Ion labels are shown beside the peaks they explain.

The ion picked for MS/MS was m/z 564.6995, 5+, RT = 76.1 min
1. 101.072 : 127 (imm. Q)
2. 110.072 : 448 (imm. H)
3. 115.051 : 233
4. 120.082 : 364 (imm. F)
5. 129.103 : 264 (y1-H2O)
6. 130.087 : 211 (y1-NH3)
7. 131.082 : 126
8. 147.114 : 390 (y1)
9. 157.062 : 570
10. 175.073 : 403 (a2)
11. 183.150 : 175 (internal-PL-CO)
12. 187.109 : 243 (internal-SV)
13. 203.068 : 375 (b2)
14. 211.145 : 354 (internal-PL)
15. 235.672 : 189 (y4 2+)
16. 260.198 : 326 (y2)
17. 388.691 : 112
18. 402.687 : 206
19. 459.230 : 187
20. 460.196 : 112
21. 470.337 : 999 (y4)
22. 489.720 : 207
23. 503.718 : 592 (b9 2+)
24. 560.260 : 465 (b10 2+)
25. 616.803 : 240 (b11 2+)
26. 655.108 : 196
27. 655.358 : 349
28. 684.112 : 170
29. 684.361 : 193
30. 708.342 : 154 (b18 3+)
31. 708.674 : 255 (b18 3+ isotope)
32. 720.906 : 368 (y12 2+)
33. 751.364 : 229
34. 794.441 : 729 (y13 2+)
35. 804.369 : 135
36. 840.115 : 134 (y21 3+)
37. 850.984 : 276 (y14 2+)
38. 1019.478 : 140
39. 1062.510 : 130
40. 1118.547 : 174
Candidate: SDVEDHSVHLLFSANRWEQVPLIK
Certainty: 90%
Modifications: none
Formula: C127H195N35O38
Cleavages seen: 10 of 23
Source protein: Thymidylate kinase (DTYMK, P23919)
Location: 61-84
Residues whose order the peaks leave open: S1-D2, E4-H9, S13-E18, Q19-V20, P21-L22

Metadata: The sample under study is from Homo sapiens. Recorded for this sample: extract: whole proteome; method: triplex SILAC (light/medium/heavy), basic reversed-phase fractionation, Q Exactive; silac mix: light DMSO, medium lenalidomide 1 uM, heavy lenalidomide 10 uM; fraction: 20. Enzyme used for proteolysis: trypsin. The technique used to fragment the peptides was HCD.